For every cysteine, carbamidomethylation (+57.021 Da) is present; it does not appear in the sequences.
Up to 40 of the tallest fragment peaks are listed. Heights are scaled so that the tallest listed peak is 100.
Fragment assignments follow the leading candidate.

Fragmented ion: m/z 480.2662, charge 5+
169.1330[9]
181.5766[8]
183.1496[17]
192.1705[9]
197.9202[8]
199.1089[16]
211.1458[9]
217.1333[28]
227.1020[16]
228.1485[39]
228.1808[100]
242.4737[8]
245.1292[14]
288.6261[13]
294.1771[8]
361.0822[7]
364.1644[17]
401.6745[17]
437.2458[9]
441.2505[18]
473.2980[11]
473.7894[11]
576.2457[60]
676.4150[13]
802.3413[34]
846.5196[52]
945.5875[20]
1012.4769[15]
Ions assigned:
364.1644 → y3 +GCK
576.2457 → y5 +PD
288.6261 → y5²⁺
802.3413 → y7 +PE
401.6745 → y7²⁺
1012.4769 → y9 +PI
676.4150 → b7
846.5196 → b9 +LG
945.5875 → b10 +V
473.2980 → b10²⁺
183.1496 → PI-CO internal
199.1089 → PE-CO internal
211.1458 → PI internal
217.1333 → PF-CO internal
227.1020 → PE internal
245.1292 → PF internal
441.2505 → PVPF internal
Top hit: AVVHGIVLGVPVPFPIPEPDGCK (probable)
Theoretical neutral mass: 2396.2926 Da
Precursor mass error: +0.8 ppm
Matched intensity: 63%
Bonds covered: 7 of 22
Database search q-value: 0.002
Order not fixed by the main ion series: A1-V7, L8-G9, P11-F14, P15-I16, P17-E18, P19-D20, G21-K23

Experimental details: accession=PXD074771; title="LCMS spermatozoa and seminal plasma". Organism of origin: Equus caballus. Sample conditions: material: seminal plasma. Enzyme: trypsin. Peptides were fragmented with HCD and the spectra were recorded on Q Exactive HF.